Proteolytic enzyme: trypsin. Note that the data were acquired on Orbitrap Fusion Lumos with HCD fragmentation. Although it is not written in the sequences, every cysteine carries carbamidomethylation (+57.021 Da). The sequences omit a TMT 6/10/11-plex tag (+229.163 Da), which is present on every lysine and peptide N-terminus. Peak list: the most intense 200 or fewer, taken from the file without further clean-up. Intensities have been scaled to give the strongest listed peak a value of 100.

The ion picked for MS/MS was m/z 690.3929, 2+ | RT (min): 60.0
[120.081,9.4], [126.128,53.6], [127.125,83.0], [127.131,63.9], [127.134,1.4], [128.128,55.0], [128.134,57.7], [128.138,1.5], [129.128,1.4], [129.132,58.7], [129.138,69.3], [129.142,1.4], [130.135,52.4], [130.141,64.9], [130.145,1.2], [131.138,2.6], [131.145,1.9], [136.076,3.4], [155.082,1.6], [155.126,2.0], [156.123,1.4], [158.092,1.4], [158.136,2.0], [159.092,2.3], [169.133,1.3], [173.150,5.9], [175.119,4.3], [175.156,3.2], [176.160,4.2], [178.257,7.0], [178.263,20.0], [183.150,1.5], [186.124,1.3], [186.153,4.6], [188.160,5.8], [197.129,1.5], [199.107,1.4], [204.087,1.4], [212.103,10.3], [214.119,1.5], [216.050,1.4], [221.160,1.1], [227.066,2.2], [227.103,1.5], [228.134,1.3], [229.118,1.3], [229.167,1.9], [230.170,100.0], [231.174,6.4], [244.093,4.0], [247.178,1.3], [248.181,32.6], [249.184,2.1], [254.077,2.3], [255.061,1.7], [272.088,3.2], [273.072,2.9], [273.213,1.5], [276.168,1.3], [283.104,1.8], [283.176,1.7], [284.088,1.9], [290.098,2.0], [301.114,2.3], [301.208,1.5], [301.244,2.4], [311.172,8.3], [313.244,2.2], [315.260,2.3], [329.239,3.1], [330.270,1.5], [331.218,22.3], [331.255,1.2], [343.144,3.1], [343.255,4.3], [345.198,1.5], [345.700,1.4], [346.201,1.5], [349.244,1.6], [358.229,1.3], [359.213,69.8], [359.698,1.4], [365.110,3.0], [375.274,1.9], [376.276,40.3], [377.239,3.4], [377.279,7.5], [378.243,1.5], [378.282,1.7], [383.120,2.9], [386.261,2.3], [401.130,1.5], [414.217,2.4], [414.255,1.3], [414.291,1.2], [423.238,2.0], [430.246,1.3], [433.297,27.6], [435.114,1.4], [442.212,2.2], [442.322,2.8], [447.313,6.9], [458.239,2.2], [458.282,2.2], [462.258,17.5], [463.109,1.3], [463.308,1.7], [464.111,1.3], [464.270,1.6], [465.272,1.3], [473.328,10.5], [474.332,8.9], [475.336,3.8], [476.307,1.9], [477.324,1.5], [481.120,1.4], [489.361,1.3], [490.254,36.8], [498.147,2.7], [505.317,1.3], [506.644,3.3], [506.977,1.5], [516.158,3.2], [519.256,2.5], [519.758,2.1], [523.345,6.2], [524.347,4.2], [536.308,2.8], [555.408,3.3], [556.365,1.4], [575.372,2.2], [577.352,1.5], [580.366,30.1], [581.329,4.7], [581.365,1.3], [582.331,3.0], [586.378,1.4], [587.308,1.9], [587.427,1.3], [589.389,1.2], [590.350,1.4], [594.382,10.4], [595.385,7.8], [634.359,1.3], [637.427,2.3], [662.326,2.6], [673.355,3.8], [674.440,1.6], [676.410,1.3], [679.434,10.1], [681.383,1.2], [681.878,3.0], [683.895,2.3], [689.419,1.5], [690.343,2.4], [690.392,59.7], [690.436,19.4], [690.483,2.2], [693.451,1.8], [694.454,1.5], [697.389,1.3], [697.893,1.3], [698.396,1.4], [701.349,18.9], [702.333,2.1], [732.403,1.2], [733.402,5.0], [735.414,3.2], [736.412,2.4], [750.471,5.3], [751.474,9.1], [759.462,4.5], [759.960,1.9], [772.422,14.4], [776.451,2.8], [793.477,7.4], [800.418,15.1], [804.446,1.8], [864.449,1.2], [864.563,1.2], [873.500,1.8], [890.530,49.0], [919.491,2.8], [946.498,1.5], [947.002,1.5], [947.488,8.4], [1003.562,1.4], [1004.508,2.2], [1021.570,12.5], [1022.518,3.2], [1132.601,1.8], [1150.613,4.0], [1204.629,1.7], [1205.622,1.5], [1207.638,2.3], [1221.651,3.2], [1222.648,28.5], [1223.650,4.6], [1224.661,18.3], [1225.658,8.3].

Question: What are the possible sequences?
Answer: EMPNVFGK (confidence 99%)

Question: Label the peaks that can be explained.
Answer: y1+ = 376.276; y2+ = 433.297; y3+ = 580.366; y4+ = 679.434; y5+ = 793.477; y6+ = 890.530; y7+ = 1021.570; b1+ = 359.213; b2+ = 490.254; b3+ = 587.308; b4+ = 701.349; b5+ = 800.418; b6+ = 947.488; b7+ = 1004.508; y5-NH3+ = 776.451; y6-NH3+ = 873.500; a1+ = 331.218; a2+ = 462.258; a4+ = 673.355; a5+ = 772.422; a6+ = 919.491; p-H2O++ = 681.383; p-NH3++ = 681.878; p++ = 690.392; internal NV-CO = 186.124; internal PN = 212.103; internal NV = 214.119; internal PNV = 311.172; internal MPN = 343.144; internal MPNV = 442.212; internal PNVF = 458.239; immonium F = 120.081; intact tag = 230.170; reporter ion = 126.128; reporter ion = 127.125; reporter ion = 127.131; reporter ion = 127.134; reporter ion = 128.128; reporter ion = 128.134; reporter ion = 128.138; reporter ion = 129.128; reporter ion = 129.132; reporter ion = 129.138; reporter ion = 129.142; reporter ion = 130.135; reporter ion = 130.141; reporter ion = 130.145; reporter ion = 131.138; reporter ion = 131.145; intact tag iso1 = 231.174; y1+ iso1 = 377.279; y1+ iso2 = 378.282; y3+ iso1 = 581.365

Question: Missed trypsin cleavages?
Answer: Missed cleavages: none.

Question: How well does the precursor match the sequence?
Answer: With a calculated m/z of 690.3915, the error comes to +2.0 ppm.

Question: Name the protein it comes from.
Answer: EH domain-containing protein 4 (I79_003809, G3H0Y9), residues 407 to 414; the same sequence is also encoded elsewhere (other genes: 3).